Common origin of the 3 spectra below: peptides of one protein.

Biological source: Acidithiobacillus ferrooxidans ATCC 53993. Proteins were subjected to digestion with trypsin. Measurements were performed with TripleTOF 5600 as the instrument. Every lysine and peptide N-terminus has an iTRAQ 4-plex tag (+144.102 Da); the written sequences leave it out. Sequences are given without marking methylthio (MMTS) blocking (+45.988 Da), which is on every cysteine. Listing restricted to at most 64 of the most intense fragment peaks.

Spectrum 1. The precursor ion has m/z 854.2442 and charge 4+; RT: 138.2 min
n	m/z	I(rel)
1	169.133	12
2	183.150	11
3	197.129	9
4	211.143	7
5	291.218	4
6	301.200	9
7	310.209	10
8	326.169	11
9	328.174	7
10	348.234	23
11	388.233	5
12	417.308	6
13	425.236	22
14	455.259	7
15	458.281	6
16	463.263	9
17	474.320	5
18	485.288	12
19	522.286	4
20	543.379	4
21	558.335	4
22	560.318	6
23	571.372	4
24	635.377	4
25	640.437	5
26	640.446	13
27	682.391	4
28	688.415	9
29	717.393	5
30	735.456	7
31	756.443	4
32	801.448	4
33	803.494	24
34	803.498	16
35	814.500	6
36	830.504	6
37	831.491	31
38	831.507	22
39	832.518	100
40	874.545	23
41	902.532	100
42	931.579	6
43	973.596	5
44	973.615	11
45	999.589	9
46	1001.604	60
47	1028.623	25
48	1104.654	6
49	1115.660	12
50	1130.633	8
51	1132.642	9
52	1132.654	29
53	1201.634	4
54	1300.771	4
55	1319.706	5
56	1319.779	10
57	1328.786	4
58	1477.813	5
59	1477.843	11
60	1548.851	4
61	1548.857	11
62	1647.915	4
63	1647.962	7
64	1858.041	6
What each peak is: int. PV-CO at 169.133, int. PI-CO at 183.150, int. PV at 197.129, int. PI at 211.143, y1 at 291.218, int. IDP at 326.169, y2 at 348.234, int. KD at 388.233, b1 at 417.308, int. PVID at 425.236, y3 at 463.263, b2 at 474.320, a3 at 543.379, y8++ at 558.335, b3 at 571.372, int. PVIDPI at 635.377, y4 at 735.456, a5 at 803.498, y5-H2O at 814.500, b5 at 831.491, y5 at 832.518, b6 at 902.532, y6 at 931.579, b7 at 1001.604, y7 at 1028.623, y8 at 1115.660, b8 at 1132.642, y20-H2O++ at 1132.654, a10 at 1300.771, y10 at 1319.779, b10 at 1328.786, y12 at 1477.813, y13 at 1548.857, y14 at 1647.915, y16 at 1858.041
Best match: KGPPYAVMPVIDPIVAGTGFSPVPKDGK
Reliability: firm

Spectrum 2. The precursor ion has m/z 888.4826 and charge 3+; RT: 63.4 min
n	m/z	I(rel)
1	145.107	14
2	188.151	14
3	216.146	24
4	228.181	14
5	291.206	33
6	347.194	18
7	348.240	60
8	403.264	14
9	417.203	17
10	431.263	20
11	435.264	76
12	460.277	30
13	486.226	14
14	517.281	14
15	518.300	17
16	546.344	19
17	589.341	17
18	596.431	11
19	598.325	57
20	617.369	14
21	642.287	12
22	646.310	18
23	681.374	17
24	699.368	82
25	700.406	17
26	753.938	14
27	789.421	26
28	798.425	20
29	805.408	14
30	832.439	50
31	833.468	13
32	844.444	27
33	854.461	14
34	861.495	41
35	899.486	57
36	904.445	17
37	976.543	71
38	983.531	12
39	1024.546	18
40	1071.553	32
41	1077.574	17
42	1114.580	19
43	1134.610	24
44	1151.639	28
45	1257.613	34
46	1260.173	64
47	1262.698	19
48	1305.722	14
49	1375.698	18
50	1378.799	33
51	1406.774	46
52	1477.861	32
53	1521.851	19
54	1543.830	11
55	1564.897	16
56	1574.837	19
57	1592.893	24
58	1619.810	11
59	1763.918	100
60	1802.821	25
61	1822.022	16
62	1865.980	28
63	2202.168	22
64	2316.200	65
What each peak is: cleaved tag at 145.107, a1 at 188.151, b1 at 216.146, b2 at 347.194, y2 at 348.240, b5++ at 431.263, y3 at 435.264, b3 at 460.277, y4 at 598.325, y5-H2O at 681.374, y5 at 699.368, y14++ at 844.444, b5 at 861.495, y7 at 899.486, b6 at 976.543, b16-H2O++ at 1024.546, y9 at 1071.553, b7 at 1077.574, b8 at 1134.610, y11 at 1257.613, a9 at 1378.799, b9 at 1406.774, a11 at 1564.897, b11 at 1592.893, b14 at 1865.980, b18 at 2316.200
Best match: AMLEKDTGKVSGDTVTYSGK
Reliability: firm

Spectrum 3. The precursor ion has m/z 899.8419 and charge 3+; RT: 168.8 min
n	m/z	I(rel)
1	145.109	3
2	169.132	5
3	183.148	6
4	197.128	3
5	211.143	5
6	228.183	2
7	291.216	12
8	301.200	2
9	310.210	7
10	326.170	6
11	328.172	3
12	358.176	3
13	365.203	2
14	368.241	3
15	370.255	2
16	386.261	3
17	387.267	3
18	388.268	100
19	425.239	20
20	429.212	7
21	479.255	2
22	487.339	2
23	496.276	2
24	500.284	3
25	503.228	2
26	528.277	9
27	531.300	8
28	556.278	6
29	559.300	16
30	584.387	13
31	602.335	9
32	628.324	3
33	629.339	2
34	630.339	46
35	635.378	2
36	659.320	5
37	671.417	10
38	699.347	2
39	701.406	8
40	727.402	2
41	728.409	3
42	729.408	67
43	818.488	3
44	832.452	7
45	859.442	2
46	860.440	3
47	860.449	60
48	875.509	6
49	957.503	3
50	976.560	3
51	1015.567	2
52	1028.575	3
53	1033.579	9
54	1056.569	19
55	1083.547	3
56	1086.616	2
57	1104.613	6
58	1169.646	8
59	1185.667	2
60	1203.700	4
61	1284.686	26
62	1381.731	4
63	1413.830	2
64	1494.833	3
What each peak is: cleaved tag at 145.109, int. PI-CO at 183.148, int. PV at 197.128, int. PI at 211.143, y1 at 291.216, int. IDP at 326.170, int. VMP at 328.172, int. PPY at 358.176, a3 at 368.241, y2-H2O at 370.255, y2 at 388.268, int. PVID at 425.239, int. PPYA at 429.212, y3 at 487.339, b4 at 559.300, y4 at 584.387, y11++ at 602.335, b5 at 630.339, int. PVIDPI at 635.378, int. PPYAVM at 659.320, y5 at 671.417, a6 at 701.406, b6 at 729.408, y6 at 818.488, a7 at 832.452, b7 at 860.449, y7 at 875.509, b8 at 957.503, y8 at 976.560, y9-H2O at 1015.567, a9 at 1028.575, y9 at 1033.579, b9 at 1056.569, y10-H2O at 1086.616, y10 at 1104.613, b10 at 1169.646, y11-H2O at 1185.667, y11 at 1203.700, b11 at 1284.686, b12 at 1381.731, y13 at 1413.830, b13 at 1494.833
Best match: GPPYAVMPVIDPIVAGTGFSPVPK
Reliability: firm

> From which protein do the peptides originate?
Rusticyanin (rus, B7JAQ0).

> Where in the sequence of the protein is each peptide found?
AMLEKDTGKVSGDTVTYSGK (49-68), KGPPYAVMPVIDPIVAGTGFSPVPKDGK (124-151), GPPYAVMPVIDPIVAGTGFSPVPK (125-148).

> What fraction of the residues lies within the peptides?
covered=48; length=187 residues; coverage=26%